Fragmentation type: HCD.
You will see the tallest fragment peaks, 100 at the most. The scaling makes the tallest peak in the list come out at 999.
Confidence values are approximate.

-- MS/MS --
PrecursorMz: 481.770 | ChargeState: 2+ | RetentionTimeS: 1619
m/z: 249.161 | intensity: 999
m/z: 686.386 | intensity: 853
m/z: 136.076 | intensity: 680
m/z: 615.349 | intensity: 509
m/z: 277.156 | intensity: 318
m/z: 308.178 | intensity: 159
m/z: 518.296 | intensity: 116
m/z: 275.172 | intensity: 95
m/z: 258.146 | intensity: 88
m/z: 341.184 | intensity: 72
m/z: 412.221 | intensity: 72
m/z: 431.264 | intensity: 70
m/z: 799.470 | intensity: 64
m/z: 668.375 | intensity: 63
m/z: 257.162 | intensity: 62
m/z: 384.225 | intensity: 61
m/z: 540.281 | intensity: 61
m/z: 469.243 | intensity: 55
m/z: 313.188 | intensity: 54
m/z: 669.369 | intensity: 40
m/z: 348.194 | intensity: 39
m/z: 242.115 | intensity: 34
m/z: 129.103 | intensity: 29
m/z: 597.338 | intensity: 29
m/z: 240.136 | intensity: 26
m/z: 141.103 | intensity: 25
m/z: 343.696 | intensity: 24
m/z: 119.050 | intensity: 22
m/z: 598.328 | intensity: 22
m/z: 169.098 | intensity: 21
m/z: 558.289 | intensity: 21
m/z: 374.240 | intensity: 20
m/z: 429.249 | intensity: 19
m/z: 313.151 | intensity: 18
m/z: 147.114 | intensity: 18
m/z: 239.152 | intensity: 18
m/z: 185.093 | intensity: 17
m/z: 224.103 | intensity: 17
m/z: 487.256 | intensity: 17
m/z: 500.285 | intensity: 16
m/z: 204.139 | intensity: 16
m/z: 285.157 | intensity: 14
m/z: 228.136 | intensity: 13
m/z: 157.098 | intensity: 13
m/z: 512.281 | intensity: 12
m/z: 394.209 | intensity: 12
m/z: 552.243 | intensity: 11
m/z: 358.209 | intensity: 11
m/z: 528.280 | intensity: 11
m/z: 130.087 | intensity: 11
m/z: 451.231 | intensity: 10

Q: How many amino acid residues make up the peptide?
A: Length: 9 residues.

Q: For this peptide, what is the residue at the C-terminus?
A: Lysine, written K.

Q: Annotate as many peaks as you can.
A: 147.114 y1 | 275.172 y2 | 374.240 y3 | 431.264 y4 | 518.296 y5 | 615.349 y6 | 308.178 y6 2+ | 686.386 y7 | 343.696 y7 2+ | 799.470 y8 | 277.156 b2 | 348.194 b3 | 129.103 y1-H2O | 130.087 y1-NH3 | 257.162 y2-H2O | 258.146 y2-NH3 | 500.285 y5-H2O | 597.338 y6-H2O | 598.328 y6-NH3 | 668.375 y7-H2O | 249.161 a2 | 141.103 int(AP-CO) | 157.098 int(GV) | 169.098 int(AP) | 185.093 int(PS) | 224.103 int(PSG-H2O) | 228.136 int(VQ) | 242.115 int(PSG) | 285.157 int(GVQ) | 313.151 int(APSG) | 341.184 int(PSGV) | 469.243 int(PSGVQ) | 136.076 Y immonium

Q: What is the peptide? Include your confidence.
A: YIAPSGVQK, very strong, 99%

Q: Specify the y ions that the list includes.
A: y1, y2, y3, y4, y5, y6, y7 and y8.

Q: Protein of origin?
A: Methylthioribulose-1-phosphate dehydratase (APIP, Q96GX9), residues 57 to 65.

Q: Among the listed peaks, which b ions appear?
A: b2 and b3.

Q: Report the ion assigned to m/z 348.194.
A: Peak at m/z 348.194, assigned b3: the first 3 residues (YIA), charge 1+.